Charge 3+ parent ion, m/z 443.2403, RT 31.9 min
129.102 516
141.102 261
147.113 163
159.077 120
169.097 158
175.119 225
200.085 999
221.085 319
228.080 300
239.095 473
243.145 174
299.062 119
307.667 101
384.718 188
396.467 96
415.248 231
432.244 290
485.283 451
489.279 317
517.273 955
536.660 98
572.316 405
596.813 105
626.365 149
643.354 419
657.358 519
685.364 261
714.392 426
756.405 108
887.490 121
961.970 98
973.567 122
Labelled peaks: [(517.273, "b5"), (485.283, "y4"), (714.392, "y7"), (643.354, "y6"), (572.316, "y5"), (489.279, "a5"), (685.364, "b7"), (175.119, "y1"), (243.145, "y4++"), (756.405, "b8"), (307.667, "b6++")]
Plausible peptides: {"RTSTAPAASPNVR": "99%"}
PTMs: none; Calculated mass: 1326.7004 Da; Mass error: -1.0 ppm; Matched intensity: 41%; Cleavages seen: 6 of 12; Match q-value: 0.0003; Species: Homo sapiens; Precursor neutral mass: 1326.699 Da; Residues the ladder does not order: R1-A5, P10-V12

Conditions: The sample under study is from Homo sapiens. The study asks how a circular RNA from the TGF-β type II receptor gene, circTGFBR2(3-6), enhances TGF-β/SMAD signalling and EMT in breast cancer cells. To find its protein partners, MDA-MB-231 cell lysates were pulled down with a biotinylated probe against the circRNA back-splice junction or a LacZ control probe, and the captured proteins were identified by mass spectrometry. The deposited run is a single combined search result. Recorded for this sample: strain: MDA-MB-231; material: cell lysate; extract: RNA pull-down with biotinylated antisense probe, on-bead tryptic digest. Digest: trypsin. The instrument was Orbitrap Exploris 480, and the fragmentation method was HCD.